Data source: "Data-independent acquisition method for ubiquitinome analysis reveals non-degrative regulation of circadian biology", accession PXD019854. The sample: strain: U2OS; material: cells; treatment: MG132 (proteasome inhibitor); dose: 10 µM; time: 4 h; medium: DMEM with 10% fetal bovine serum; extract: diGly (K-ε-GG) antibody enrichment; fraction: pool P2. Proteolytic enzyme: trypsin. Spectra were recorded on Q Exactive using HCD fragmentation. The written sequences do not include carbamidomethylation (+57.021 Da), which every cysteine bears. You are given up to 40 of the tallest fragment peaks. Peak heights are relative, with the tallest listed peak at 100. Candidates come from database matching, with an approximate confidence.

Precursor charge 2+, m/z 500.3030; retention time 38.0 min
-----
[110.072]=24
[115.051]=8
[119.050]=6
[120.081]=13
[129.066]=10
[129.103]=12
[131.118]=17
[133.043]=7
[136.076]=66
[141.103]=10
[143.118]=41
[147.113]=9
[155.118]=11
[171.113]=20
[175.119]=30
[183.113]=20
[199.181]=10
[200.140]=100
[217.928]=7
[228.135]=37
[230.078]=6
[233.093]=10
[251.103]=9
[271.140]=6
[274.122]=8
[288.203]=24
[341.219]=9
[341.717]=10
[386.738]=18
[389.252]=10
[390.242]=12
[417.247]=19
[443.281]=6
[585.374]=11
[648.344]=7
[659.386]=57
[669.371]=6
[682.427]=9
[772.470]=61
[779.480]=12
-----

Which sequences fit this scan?
NLIK(+114.04)ELR, 0.99

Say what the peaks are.
175.12 is y1 | 200.14 is a2 | 228.14 is b2 | 288.20 is y2 | 341.22 is b3 | 386.74 is y5 2+ | 417.25 is y3 | 443.28 is y6 2+ | 659.39 is y4 | 772.47 is y5

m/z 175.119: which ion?
mz=175.119; ion=y1; description=the last residue (R), charge 1+